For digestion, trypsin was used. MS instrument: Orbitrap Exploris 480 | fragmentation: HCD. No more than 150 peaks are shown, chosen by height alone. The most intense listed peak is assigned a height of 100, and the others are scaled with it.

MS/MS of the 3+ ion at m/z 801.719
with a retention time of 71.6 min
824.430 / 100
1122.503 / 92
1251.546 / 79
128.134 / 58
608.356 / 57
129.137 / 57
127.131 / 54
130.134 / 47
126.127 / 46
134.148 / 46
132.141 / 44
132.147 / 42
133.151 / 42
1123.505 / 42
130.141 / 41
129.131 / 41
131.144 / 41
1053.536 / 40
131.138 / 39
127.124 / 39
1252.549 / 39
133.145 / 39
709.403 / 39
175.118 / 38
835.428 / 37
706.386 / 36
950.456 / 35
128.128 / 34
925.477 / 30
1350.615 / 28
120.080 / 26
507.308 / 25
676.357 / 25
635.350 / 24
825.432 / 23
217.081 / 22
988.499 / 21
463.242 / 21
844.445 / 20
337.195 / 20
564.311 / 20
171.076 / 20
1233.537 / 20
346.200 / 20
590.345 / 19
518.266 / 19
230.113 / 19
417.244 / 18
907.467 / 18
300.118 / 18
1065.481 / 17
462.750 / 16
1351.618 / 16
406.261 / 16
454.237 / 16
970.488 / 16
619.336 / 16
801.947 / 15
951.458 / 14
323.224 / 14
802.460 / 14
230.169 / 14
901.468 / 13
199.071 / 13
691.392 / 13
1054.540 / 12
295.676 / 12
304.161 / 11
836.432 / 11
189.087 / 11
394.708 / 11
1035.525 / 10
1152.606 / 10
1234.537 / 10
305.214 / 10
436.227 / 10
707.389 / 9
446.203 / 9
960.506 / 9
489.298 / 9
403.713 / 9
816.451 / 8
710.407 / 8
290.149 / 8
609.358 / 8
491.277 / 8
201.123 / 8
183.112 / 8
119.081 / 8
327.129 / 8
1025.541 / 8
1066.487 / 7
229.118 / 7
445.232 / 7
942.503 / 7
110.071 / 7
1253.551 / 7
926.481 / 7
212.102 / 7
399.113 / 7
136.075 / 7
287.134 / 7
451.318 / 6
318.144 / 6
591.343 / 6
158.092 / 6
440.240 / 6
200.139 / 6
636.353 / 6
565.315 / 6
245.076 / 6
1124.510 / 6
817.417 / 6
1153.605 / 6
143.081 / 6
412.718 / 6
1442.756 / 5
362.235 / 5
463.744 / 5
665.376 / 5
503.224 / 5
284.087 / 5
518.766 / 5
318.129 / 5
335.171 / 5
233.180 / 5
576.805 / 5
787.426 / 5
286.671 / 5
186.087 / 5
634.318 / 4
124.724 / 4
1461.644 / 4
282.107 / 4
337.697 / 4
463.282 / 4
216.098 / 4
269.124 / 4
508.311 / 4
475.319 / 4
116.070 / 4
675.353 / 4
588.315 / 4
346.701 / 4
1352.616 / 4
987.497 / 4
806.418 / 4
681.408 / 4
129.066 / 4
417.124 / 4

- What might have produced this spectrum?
  1. (+304.21)-TTTTN(+0.98)TQVEGDDEAAFLER (confidence 99%)

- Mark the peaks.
  - y_1 +R, 175.12
- y_2 +E, 304.16
- y_3 +L, 417.24
- y_4 +F, 564.31
- y_5 +A, 635.35
- y_6 +A, 706.39
- y_7 +E, 835.43
- y_8 +D, 950.46
- y_9 +D, 1065.48
- y_10 +G, 1122.50
- y_11 +E, 1251.55
- y_12 +V, 1350.62
- b_1 +(+304.21)-T, 406.26
- b_2 +T, 507.31
- b_3 +T, 608.36
- b_4 +T, 709.40
- b_5 +N(+0.98), 824.43
- b_6 +T, 925.48
- b_7 +Q, 1053.54
- b_8 +V, 1152.61
- y_1-NH3, 158.09
- y_2-NH3, 287.13
- y_7-H2O, 817.42
- y_11-H2O, 1233.54
- y_13-NH3, 1461.64
- b_2-H2O, 489.30
- b_3-H2O, 590.35
- b_4-H2O, 691.39
- b_5-H2O, 806.42
- b_6-H2O, 907.47
- b_7-H2O, 1035.53
- a_4, 681.41
- a_7, 1025.54
- internal AA, 143.08
- internal TN(+0.98)-CO, 189.09
- internal TN(+0.98)-H2O, 199.07
- internal VE-CO, 201.12
- internal TQ-H2O, 212.10
- internal TN(+0.98), 217.08
- internal VE, 229.12
- internal TQ, 230.11
- internal DE, 245.08
- internal AAF, 290.15
- internal TTN(+0.98)-H2O, 300.12
- internal TTN(+0.98), 318.13
- internal EGDD, 417.12
- Imm-F, 120.08
- whole tag, 305.21
- tag reporter, 126.13
- tag reporter, 127.12
- tag reporter, 127.13
- tag reporter, 128.13
- tag reporter, 128.13
- tag reporter, 129.13
- tag reporter, 129.14
- tag reporter, 130.13
- tag reporter, 130.14
- tag reporter, 131.14
- tag reporter, 131.14
- tag reporter, 132.14
- tag reporter, 132.15
- tag reporter, 133.15
- tag reporter, 133.15
- tag reporter, 134.15
- b_2 iso1, 508.31
- y_4 iso1, 565.32
- b_3-H2O iso1, 591.34
- b_3 iso1, 609.36
- y_5 iso1, 636.35
- y_6 iso1, 707.39
- b_4 iso1, 710.41
- b_5 iso1, 825.43
- y_7 iso1, 836.43
- b_6 iso1, 926.48
- y_8 iso1, 951.46
- b_7 iso1, 1054.54
- y_9 iso1, 1066.49
- y_10 iso1, 1123.51
- y_10 iso2, 1124.51
- b_8 iso1, 1153.61
- y_11-H2O iso1, 1234.54
- y_11 iso1, 1252.55
- y_11 iso2, 1253.55
- y_12 iso1, 1351.62
- y_12 iso2, 1352.62